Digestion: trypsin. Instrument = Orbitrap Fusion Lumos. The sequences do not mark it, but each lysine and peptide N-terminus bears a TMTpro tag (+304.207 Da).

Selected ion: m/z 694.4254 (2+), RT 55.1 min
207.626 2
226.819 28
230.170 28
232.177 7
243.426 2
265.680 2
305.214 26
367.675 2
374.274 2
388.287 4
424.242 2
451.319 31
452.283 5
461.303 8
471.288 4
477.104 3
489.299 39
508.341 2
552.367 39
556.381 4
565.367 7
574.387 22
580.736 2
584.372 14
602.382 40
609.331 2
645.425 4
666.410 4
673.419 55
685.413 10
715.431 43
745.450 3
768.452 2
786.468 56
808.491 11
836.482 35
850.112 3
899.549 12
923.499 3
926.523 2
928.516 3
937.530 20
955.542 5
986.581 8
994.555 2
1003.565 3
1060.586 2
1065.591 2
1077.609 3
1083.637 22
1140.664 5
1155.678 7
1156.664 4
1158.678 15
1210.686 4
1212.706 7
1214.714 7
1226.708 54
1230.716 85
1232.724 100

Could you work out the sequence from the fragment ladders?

Precursor m/z = 694.4254, charge = 2+, neutral mass = 1386.836 Da.

Start at 19.018 (water plus a proton) and follow the y series from the C-terminus:
y1 451.319: +432.301 = K(+304.21)
y2 552.367: +101.048 = T
y3 715.431: +163.064 = Y
y4 786.468: +71.037 = A
y5 899.549: +113.081 = L/I
y6 986.581: +87.032 = S
MH+ - last y ion: 401.26 = P with the terminal +304.21

b-ion series, N-terminus onward, starting at 1.007 (a proton):
b2 489.299: +488.292 = perhaps P + S, after taking off the terminal +304.21 (order unknown)
b3 602.382: +113.083 = L/I
b4 673.419: +71.037 = A
b5 836.482: +163.063 = Y
b6 937.530: +101.048 = T
Final b -> MH+ less water: 432.30 = K(+304.21)

PSIAYTK, calculated mass 1386.837 Da, is the peptide that was matched. The mass differences alone cannot distinguish L from I.

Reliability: very strong, 99%
Peaks accounted for: 451.32 (y1 +K), 552.37 (y2 +T), 715.43 (y3 +Y), 786.47 (y4 +A), 899.55 (y5 +I), 986.58 (y6 +S), 489.30 (b2 +PS), 602.38 (b3 +I), 673.42 (b4 +A), 836.48 (b5 +Y), 937.53 (b6 +T), 768.45 (y4-H2O), 471.29 (b2-H2O), 584.37 (b3-H2O), 374.27 (a1), 461.30 (a2), 574.39 (a3), 645.43 (a4), 808.49 (a5), 685.41 (precursor-H2O 2+), 305.21 (intact tag)